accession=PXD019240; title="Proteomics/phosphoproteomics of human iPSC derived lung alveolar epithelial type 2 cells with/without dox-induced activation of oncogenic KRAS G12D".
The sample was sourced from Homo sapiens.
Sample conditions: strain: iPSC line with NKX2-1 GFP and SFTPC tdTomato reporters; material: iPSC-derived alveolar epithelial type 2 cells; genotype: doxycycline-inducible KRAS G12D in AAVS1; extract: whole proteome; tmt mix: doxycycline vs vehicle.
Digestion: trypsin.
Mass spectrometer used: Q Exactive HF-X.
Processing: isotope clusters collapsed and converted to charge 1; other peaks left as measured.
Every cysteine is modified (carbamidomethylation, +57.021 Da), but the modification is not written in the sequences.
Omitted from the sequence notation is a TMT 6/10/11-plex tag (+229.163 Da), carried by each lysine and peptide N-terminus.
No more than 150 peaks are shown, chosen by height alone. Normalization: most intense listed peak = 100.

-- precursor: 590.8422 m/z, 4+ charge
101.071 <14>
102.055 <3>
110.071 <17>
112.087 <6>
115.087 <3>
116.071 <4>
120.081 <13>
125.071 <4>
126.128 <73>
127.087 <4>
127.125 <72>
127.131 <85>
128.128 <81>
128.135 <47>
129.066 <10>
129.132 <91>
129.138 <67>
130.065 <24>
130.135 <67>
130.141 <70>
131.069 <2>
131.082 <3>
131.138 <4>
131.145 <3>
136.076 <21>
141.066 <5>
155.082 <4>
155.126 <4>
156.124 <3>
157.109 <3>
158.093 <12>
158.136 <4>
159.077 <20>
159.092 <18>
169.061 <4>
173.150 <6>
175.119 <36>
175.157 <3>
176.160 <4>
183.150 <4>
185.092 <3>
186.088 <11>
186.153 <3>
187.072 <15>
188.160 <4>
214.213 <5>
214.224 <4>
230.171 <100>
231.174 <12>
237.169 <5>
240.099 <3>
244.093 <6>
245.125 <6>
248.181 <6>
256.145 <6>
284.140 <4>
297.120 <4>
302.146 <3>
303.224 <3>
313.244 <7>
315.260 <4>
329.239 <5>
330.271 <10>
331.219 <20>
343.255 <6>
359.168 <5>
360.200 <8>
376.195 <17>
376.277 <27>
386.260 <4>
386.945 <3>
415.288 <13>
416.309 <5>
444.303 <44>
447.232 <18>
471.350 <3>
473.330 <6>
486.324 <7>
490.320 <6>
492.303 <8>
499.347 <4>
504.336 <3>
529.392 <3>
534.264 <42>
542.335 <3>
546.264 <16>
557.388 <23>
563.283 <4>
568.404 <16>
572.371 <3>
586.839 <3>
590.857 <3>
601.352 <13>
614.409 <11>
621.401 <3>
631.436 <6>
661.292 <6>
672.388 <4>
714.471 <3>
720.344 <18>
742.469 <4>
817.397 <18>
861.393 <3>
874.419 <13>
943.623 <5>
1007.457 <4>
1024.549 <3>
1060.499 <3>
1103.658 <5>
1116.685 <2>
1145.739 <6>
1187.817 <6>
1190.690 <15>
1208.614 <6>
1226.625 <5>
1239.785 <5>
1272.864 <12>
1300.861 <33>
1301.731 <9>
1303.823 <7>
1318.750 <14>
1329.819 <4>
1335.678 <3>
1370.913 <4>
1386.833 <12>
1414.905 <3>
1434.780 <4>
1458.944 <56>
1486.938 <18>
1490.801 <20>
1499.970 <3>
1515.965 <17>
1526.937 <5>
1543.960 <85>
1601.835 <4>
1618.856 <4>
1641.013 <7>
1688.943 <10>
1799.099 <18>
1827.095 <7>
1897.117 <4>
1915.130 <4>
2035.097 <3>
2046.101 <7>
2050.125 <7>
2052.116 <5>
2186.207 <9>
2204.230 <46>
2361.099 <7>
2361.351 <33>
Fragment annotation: y1 (175.119), y4 (376.195), y5 (447.232), y6 (534.264), y7 (720.344), y8 (817.397), y9 (874.419), y10 (1060.499), b1 (343.255), b3^2 (529.392), b5 (1300.861), b6 (1486.938), b7 (1543.960), b8 (1641.013), b9 (1827.095), y1-H2O (157.109), y1-NH3 (158.093), y2-NH3 (245.125), y3-NH3 (302.146), y4-NH3 (359.168), b7-NH3 (1526.937), a1 (315.260), a5 (1272.864), a6 (1458.944), a7 (1515.965), a9 (1799.099), internal AGG (186.088), internal KEN (601.352), immonium E (102.055), immonium R-NH3 (112.087), immonium W (159.092), whole tag (230.171), reporter ion (126.128), reporter ion (127.125), reporter ion (127.131), reporter ion (128.128), reporter ion (128.135), reporter ion (129.132), reporter ion (129.138), reporter ion (130.135), reporter ion (130.141), reporter ion (131.138), reporter ion (131.145), whole tag 13C (231.174)
Sequence: LKKENWGPWSAGGSR - 0.99
Modifications: only the fixed ones; Formula: C99[13C]12H173N26[15N]3O27; Calculated monoisotopic mass: 2359.3369 Da; Precursor error: +1.2 ppm; Explained intensity: 61%; Protein: Unconventional myosin-Ie (MYO1E, Q12965); Precursor neutral mass: 2359.340 Da; Order not fixed by the main ion series: E4-N5, G12-S14